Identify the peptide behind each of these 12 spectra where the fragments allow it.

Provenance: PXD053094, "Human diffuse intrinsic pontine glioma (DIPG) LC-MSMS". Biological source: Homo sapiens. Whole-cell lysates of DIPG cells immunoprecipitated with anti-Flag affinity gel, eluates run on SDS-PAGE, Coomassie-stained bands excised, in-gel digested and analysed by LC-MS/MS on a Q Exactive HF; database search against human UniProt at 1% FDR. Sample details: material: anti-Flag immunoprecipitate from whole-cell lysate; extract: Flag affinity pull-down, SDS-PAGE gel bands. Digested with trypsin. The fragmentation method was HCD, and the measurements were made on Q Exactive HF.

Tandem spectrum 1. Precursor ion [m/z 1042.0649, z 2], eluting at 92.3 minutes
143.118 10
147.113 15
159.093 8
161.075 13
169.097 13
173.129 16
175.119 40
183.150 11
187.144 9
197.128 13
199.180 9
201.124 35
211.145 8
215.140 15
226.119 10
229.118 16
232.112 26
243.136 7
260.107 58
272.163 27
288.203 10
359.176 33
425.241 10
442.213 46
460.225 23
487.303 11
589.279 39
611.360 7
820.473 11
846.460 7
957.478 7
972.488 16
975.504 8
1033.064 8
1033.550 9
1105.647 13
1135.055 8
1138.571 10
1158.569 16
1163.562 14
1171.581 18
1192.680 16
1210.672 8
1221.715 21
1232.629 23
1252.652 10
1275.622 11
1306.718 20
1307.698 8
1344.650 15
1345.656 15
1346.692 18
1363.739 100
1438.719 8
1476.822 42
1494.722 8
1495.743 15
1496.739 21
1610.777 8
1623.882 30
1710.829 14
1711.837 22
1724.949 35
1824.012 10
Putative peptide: (cam)-MAVTFIGNSTAIQELFKR
ID confidence: likely
Other possibilities: M(cam)AVTFIGNSTAIQELFKR (unlikely)
What each peak is (top candidate):
175.119  y1
820.473  y6
1105.647  y9
1192.680  y10
1306.718  y11
1363.739  y12
1476.822  y13
1623.882  y14
1724.949  y15
1824.012  y16
260.107  b2
359.176  b3
460.225  b4
442.213  b4-H2O
589.279  b5-H2O
161.075  a1
232.112  a2
1033.064  prec-H2O++
1033.550  prec-NH3++
173.129  internal-VT-CO
201.124  internal-VT
215.140  internal-EL-CO
243.136  internal-EL
272.163  internal-AVT

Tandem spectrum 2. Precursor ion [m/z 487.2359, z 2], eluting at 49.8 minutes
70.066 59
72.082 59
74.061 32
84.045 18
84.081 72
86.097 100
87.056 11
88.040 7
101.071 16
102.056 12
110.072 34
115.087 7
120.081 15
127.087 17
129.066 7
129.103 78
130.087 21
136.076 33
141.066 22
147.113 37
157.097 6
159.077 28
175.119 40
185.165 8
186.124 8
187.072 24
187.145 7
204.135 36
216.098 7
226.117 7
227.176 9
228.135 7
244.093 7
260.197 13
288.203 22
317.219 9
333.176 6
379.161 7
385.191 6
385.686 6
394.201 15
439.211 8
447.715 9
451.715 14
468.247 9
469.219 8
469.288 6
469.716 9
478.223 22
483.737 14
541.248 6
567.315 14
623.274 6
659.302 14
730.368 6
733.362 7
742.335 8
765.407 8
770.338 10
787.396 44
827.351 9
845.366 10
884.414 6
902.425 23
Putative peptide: ADGYVLEGK, carrying a sodium ion in place of a proton (+21.982 Da) at an undetermined site
ID confidence: probable
What each peak is:
147.113  y1
204.135  y2
468.247  y4
567.315  y5
730.368  y6
787.396  y7
394.201  y7++
902.425  y8
451.715  y8++
187.072  b2
244.093  b3
770.338  b7
827.351  b8
129.103  y1-H2O
130.087  y1-NH3
186.124  y2-H2O
385.686  y7-NH3++
884.414  y8-H2O
159.077  a2
216.098  a3
742.335  a7
478.223  prec-H2O++
72.082  immonium V
84.081  immonium K-NH3
86.097  immonium L/I
88.040  immonium D
136.076  immonium Y

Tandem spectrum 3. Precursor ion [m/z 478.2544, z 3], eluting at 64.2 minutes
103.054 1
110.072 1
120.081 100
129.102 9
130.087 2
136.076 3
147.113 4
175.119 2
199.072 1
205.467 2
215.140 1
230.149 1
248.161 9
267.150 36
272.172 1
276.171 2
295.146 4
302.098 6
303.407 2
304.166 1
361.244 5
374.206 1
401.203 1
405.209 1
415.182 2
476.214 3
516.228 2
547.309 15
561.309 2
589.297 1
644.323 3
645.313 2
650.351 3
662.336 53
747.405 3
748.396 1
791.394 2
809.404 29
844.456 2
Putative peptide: (cam)-VFDGIPPPYDKK
ID confidence: likely
What each peak is:
147.113  y1
650.351  y5
747.405  y6
374.206  y6++
844.456  y7
304.166  b2
476.214  b4
589.297  b5
130.087  y1-NH3
129.102  a1
276.171  a2
120.081  immonium F
136.076  immonium Y

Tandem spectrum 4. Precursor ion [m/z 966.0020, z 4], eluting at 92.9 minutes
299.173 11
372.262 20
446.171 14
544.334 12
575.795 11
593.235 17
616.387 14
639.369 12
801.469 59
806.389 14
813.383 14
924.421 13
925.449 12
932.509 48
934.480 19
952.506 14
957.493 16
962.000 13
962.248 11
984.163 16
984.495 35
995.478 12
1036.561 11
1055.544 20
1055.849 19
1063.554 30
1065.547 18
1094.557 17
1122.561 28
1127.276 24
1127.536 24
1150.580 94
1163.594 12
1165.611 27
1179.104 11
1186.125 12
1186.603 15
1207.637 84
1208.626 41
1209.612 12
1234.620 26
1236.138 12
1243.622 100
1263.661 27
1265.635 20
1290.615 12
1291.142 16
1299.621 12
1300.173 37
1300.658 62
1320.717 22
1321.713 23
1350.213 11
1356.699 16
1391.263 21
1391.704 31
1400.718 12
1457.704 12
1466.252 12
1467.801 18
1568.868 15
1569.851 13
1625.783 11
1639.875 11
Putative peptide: not identified

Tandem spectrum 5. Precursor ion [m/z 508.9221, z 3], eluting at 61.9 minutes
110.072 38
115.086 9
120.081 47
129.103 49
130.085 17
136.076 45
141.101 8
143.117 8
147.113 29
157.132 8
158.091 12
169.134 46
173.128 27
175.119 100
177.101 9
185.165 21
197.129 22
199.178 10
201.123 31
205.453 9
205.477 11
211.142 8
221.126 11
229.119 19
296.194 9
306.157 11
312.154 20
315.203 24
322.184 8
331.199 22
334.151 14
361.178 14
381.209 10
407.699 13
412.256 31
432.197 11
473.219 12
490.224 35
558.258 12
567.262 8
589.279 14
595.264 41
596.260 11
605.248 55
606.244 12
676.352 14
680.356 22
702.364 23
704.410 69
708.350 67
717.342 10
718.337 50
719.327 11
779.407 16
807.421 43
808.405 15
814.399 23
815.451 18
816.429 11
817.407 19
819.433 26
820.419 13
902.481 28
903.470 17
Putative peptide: R(me)C(cam)TYLVLDEADR
ID confidence: probable
What each peak is:
175.119  y1
361.178  y3
490.224  y4
605.248  y5
718.337  y6
817.407  y7
432.197  b3
595.264  b4
708.350  b5
807.421  b6
158.091  y1-NH3
589.279  y10-NH3++
902.481  b7-H2O
903.470  b7-NH3
680.356  a5
136.076  immonium Y

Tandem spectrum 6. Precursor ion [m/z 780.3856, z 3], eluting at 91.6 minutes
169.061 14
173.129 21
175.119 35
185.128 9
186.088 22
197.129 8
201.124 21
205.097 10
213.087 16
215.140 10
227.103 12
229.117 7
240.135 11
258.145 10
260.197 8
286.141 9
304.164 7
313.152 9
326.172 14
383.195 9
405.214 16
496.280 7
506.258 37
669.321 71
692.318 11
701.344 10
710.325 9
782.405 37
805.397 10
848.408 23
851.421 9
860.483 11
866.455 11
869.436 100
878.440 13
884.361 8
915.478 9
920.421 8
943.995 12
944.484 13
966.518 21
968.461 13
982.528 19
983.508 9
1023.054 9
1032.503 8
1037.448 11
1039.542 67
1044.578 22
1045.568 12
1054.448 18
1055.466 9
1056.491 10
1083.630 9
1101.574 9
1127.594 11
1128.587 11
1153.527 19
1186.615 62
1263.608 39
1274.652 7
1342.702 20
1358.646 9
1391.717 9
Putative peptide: no confident match

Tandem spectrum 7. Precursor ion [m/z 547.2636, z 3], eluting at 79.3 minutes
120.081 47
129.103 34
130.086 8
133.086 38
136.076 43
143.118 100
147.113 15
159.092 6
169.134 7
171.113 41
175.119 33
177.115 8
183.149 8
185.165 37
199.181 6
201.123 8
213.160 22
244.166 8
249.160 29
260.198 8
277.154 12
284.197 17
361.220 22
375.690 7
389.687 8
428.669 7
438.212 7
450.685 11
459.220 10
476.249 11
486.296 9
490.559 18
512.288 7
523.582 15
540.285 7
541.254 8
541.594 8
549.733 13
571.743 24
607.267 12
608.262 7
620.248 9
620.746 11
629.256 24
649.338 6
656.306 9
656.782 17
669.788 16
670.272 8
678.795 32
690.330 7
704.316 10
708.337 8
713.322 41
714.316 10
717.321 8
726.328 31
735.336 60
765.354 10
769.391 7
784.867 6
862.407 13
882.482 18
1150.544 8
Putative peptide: AVLVDLEPGTMDSVR and a potassium ion in place of a proton (+37.956 Da), position not fixed by the fragments
ID confidence: probable
What each peak is:
175.119  y1
361.220  y3
476.249  y4
708.337  y6
765.354  y7
862.407  y8
629.256  y11++
678.795  y12++
735.336  y13++
490.559  y13+++
784.867  y14++
523.582  y14+++
171.113  b2
284.197  b3
649.338  b6
459.220  y4-NH3
690.330  y6-H2O
620.248  y11-H2O++
620.746  y11-NH3++
669.788  y12-H2O++
670.272  y12-NH3++
726.328  y13-H2O++
143.118  a2
541.254  prec-H2O+++
541.594  prec-NH3+++
185.165  internal-VL-CO
213.160  internal-VL

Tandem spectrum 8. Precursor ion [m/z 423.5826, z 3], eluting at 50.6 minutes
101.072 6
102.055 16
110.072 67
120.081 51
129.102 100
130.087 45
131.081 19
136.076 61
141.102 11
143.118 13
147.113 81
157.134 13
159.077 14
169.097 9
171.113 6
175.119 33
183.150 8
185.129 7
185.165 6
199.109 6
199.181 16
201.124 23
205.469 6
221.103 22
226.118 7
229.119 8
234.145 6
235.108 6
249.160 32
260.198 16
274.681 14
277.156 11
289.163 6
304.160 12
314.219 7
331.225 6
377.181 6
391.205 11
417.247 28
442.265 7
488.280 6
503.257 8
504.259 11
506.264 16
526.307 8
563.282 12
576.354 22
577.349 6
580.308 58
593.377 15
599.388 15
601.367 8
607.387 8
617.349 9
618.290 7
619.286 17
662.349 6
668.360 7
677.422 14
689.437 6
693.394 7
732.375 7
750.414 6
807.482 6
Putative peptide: KK(cam)YVIYIER
ID confidence: likely
What each peak is:
175.119  y1
304.160  y2
417.247  y3
580.308  y4
693.394  y5
314.219  b2
576.354  b4
689.437  b5
563.282  y4-NH3
102.055  immonium E
136.076  immonium Y

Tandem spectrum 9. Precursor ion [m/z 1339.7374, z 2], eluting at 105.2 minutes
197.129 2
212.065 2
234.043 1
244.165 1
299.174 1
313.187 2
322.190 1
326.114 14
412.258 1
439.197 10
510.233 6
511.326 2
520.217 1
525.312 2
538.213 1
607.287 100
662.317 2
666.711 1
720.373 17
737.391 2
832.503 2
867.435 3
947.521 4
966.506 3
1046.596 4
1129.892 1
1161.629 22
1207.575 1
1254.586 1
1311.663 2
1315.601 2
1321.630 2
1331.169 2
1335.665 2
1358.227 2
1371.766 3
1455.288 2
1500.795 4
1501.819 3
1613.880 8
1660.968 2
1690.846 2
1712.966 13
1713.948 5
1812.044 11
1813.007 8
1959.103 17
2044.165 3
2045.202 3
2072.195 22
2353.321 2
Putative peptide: AQLVVIAHDVDPIELVVFLPALC(triox)R
ID confidence: probable
What each peak is:
326.114  y2
439.197  y3
510.233  y4
607.287  y5
720.373  y6
867.435  y7
966.506  y8
313.187  b3
412.258  b4
511.326  b5
832.503  b8
947.521  b9
1046.596  b10
1161.629  b11
1371.766  b13
1500.795  b14
1613.880  b15
1712.966  b16
1812.044  b17
1959.103  b18
2072.195  b19
2353.321  b22
1713.948  y15-H2O
322.190  internal-IAH

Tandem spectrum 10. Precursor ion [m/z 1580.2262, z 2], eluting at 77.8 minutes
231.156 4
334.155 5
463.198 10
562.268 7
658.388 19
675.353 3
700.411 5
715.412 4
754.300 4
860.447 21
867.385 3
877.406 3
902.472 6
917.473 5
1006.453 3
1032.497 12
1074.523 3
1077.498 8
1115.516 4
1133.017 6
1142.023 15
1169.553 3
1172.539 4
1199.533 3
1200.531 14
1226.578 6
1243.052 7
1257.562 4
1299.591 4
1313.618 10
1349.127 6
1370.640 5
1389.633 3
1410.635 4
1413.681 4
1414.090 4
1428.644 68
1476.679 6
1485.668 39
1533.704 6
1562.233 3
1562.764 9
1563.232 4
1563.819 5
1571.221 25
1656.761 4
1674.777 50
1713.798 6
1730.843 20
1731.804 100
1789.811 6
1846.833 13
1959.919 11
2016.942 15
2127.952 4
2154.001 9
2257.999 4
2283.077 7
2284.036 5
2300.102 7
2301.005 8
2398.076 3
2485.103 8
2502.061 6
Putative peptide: FWEVISDEHGIDPTGSYH(cam)GDSDLQLER
ID confidence: likely
What each peak is:
658.388  y5
860.447  y7
1032.497  y9
1226.578  y10
1389.633  y11
1476.679  y12
1533.704  y13
1731.804  y15
1846.833  y16
1959.919  y17
2016.942  y18
2154.001  y19
1077.498  y19++
1142.023  y20++
2398.076  y21
1199.533  y21++
2485.103  y22
1243.052  y22++
1299.591  y23++
1349.127  y24++
334.155  b2
463.198  b3
562.268  b4
675.353  b5
877.406  b7
1006.453  b8
1200.531  b10
1313.618  b11
1428.644  b12
2127.952  b18
2502.061  b22
1713.798  y15-H2O
1133.017  y20-H2O++
1410.635  b12-H2O
1172.539  a10
1571.221  prec-H2O++

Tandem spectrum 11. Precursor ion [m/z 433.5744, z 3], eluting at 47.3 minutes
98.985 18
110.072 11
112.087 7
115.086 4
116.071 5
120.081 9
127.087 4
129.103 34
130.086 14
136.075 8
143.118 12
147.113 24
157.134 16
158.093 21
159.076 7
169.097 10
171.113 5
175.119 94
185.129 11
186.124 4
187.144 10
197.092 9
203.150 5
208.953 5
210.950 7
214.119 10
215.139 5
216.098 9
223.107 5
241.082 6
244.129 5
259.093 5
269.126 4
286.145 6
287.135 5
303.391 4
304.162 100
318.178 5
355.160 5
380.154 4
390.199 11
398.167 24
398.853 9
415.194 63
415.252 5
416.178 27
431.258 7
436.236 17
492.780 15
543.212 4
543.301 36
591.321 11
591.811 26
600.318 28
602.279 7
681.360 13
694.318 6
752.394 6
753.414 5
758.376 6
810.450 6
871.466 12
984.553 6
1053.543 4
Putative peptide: VNTLIRPDGE(cam)K
ID confidence: likely
What each peak is:
147.113  y1
390.199  y3
602.279  y5
758.376  y6
871.466  y7
436.236  y7++
984.553  y8
492.780  y8++
543.301  y9++
600.318  y10++
214.119  b2
129.103  y1-H2O
130.086  y1-NH3
591.321  y10-H2O++
591.811  y10-NH3++
197.092  b2-NH3
186.124  a2
112.087  immonium R-NH3

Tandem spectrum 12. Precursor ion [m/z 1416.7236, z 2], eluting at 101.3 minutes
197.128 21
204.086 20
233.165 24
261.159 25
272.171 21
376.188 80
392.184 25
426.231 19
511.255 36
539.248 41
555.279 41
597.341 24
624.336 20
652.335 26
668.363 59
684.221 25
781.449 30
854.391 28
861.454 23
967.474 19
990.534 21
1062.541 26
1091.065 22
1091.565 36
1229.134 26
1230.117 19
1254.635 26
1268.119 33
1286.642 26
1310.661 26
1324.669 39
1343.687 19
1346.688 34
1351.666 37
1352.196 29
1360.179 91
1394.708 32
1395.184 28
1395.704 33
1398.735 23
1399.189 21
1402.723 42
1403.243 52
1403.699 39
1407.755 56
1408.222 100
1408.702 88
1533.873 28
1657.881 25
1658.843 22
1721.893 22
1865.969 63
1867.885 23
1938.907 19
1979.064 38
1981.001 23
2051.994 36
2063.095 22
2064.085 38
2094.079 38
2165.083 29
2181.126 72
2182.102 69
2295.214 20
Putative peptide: INC(cam)IRPD(-h2o)AFQDLQNLSLLSLYDNK
ID confidence: unlikely
Other possibilities: INC(cam)IRPDAFQD(-h2o)LQNLSLLSLYDNK (unlikely)
What each peak is (top candidate):
261.159  y2
376.188  y3
539.248  y4
652.335  y5
1407.755  y12
1360.179  y23++
1867.885  b16
1981.001  b17
2094.079  b18
2181.126  b19
1091.065  b19++
1229.134  b21++
1286.642  b22++
1343.687  b23++
1351.666  y23-NH3++
1408.222  prec-NH3++
392.184  internal-LYD
1091.565  b19++ isotope